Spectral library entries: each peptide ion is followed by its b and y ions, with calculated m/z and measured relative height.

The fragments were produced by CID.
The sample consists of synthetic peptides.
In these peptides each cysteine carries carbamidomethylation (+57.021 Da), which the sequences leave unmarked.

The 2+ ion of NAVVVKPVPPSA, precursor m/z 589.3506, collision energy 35
{186.087, 4} <b2>
{274.140, 5} <y3>
{285.156, 54} <b3>
{354.724, 3} <b7^2>
{371.193, 81} <y4>
{384.224, 35} <b4>
{397.742, 3} <y8^2>
{452.784, 4} <b9^2>
{470.261, 4} <y5>
{483.293, 26} <b5>
{496.811, 7} <y10^2>
{501.311, 4} <b10^2>
{532.329, 26} <y11^2>
{544.827, 35} <b11^2>
{567.314, 28} <y6>
{611.388, 3} <b6>
{695.409, 30} <y7>
{794.477, 59} <y8>
{807.509, 91} <b8>
{893.545, 100} <y9>
{904.561, 5} <b9>
{992.614, 22} <y10>

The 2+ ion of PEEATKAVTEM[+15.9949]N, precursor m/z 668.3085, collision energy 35
{227.103, 4} <b2>
{280.096, 15} <y2>
{356.145, 6} <b3>
{427.182, 10} <b4>
{464.243, 3} <b9^2>
{490.740, 2} <y9^2>
{510.186, 52} <y4>
{528.230, 10} <b5>
{555.261, 2} <y10^2>
{602.282, 30} <b11^2>
{609.255, 11} <y5>
{619.782, 32} <y11^2>
{656.325, 11} <b6>
{727.362, 5} <b7>
{808.387, 13} <y7>
{826.430, 100} <b8>
{909.435, 18} <y8>
{927.478, 14} <b9>
{980.472, 13} <y9>
{1056.521, 14} <b10>
{1109.514, 21} <y10>
{1203.556, 2} <b11>

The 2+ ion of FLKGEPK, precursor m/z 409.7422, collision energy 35
{147.113, 7} <y1>
{244.166, 79} <y2>
{261.160, 18} <b2>
{279.666, 14} <y5^2>
{288.163, 1} <b5^2>
{336.689, 13} <b6^2>
{373.208, 4} <y3>
{389.255, 11} <b3>
{430.230, 33} <y4>
{446.276, 4} <b4>
{558.325, 89} <y5>
{575.319, 100} <b5>
{671.409, 10} <y6>
{672.372, 11} <b6>

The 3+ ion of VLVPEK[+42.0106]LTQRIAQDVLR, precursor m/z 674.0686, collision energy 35
{213.160, 5} <b2>
{312.228, 5} <b3>
{600.346, 1} <y10^2>
{603.864, 21} <b10^2>
{630.357, 2} <y5>
{656.888, 2} <y11^2>
{660.406, 1} <b11^2>
{695.924, 1} <b12^2>
{701.394, 1} <y6>
{854.989, 100} <y14^2>
{904.523, 27} <y15^2>
{961.065, 2} <y16^2>

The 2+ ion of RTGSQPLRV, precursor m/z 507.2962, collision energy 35
{258.156, 2} <b2>
{274.187, 1} <y2>
{314.164, 4} <b6^2>
{350.211, 13} <y6^2>
{370.706, 2} <b7^2>
{402.210, 3} <b4>
{448.757, 100} <b8^2>
{484.324, 10} <y4>
{530.268, 32} <b5>
{612.383, 1} <y5>
{740.405, 19} <b7>
{756.436, 9} <y7>
{857.484, 14} <y8>

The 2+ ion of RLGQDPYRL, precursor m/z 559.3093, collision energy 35
{455.272, 3} <b4>
{481.259, 3} <y8^2>
{493.762, 5} <b8^2>
{548.319, 97} <y4>
{570.299, 100} <b5>
{830.416, 2} <b7>
{961.510, 1} <y8>

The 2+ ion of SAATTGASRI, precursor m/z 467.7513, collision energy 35
{159.076, 8} <b2>
{230.114, 33} <b3>
{288.203, 10} <y2>
{331.161, 38} <b4>
{353.198, 10} <y7^2>
{375.235, 40} <y3>
{388.717, 32} <y8^2>
{402.204, 53} <b9^2>
{424.235, 34} <y9^2>
{432.209, 81} <b5>
{446.272, 95} <y4>
{489.230, 2} <b6>
{503.294, 100} <y5>
{560.267, 15} <b7>
{604.341, 63} <y6>
{647.299, 12} <b8>
{705.389, 25} <y7>
{776.426, 25} <y8>
{803.401, 21} <b9>

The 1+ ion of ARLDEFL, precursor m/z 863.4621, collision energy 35
{279.170, 1} <y2>
{341.230, 3} <b3>
{456.257, 100} <b4>
{523.240, 2} <y4>
{585.299, 55} <b5>
{636.324, 2} <y5>
{732.367, 28} <b6>
{792.425, 6} <y6>